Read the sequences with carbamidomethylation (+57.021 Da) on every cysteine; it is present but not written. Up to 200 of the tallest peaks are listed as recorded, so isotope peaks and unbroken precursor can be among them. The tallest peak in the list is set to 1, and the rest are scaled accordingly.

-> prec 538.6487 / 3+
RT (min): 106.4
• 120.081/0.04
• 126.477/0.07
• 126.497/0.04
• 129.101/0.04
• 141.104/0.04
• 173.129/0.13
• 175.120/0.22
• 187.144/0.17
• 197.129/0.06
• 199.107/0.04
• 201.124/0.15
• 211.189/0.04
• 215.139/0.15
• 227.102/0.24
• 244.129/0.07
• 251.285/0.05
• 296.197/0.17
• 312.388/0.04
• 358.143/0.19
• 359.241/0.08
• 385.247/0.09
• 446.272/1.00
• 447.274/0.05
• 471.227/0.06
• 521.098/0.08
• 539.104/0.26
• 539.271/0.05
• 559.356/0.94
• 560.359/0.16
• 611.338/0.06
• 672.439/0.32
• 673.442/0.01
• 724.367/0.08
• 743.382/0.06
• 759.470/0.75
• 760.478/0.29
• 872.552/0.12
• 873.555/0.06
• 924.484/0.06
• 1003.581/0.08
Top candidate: LTVAPEMLSLLSALR
Certainty: 0.99
Runners-up: -
Modifications: none
Formula: C72H128N18O21S
Monoisotopic mass: 1612.9222 Da
Share of listed intensity explained: 87%
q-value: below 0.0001
Protein match: Phosphomannomutase (SMACR_00611, A0A8S8ZKK7)
Location: 32-46
Taxon: Sordaria macrospora
Order not shown by the fragments: L1-T2, V3-A4, P5-E6, A13-L14
Assigned peaks: 173.13 is int TV-CO | 175.12 is y1 | 187.14 is a2 | 197.13 is b2-H2O | 199.11 is int PE-CO | 201.12 is int TV | 215.14 is b2 | 227.10 is int PE | 296.20 is b3-H2O | 358.14 is int PEM | 359.24 is y3 | 385.25 is b4 | 446.27 is y4 | 447.27 is y4 13C | 471.23 is int PEML | 559.36 is y5 | 560.36 is y5 13C | 611.34 is b6 | 672.44 is y6 | 673.44 is y6 13C | 724.37 is b7-H2O | 759.47 is y7 | 760.48 is y7 13C | 872.55 is y8 | 873.56 is y8 13C | 924.48 is b9-H2O | 1003.58 is y9

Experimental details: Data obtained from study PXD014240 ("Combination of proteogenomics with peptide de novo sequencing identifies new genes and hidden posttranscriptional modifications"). Sample species: Sordaria macrospora. Recorded for this sample: strain: R19027 (wild type); genotype: wild type; genome: PRJNA391581; material: mycelium; time: 7 days; medium: BMM liquid medium; method: trypsin digestion, pH 8. The digesting enzyme was trypsin.